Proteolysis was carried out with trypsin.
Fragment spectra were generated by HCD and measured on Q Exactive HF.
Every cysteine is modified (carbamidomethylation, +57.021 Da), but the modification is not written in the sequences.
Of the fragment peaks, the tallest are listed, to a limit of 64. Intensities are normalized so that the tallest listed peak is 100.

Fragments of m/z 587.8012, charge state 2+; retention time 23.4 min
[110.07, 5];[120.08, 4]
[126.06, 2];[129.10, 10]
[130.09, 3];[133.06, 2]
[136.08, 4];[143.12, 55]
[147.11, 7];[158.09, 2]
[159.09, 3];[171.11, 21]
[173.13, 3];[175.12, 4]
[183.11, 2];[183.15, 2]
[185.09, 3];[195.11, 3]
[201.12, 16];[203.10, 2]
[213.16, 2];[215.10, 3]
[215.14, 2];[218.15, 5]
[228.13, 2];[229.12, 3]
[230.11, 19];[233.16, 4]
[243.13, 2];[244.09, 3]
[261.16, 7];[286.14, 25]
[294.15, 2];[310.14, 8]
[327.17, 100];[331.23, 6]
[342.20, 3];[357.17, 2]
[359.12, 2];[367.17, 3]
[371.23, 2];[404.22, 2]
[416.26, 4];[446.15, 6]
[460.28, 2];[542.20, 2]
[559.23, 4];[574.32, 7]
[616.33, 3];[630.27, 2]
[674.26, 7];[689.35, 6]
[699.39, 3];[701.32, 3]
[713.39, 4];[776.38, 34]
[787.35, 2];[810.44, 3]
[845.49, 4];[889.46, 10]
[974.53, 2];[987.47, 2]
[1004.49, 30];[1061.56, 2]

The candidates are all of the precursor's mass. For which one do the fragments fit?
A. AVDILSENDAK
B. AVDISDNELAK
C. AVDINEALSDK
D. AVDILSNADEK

(B)
b and y ions matched to peaks: 7 for A, 11 for B, 6 for C and 7 for D.

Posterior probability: 99%
Ion assignments:
143.12	a2
776.38	y7
1004.49	y9
286.14	b3
171.11	b2
201.12	y2-17
889.46	y8
129.10	y1-18
147.11	y1
574.32	y5
446.15	SDNE internal
689.35	y6
331.23	y3
218.15	y2
130.09	y1-17
244.09	NE internal
229.12	DI internal
215.10	VD internal
987.47	y9-17
460.28	y4
359.12	DNE internal
215.14	EL-28 internal
243.13	EL internal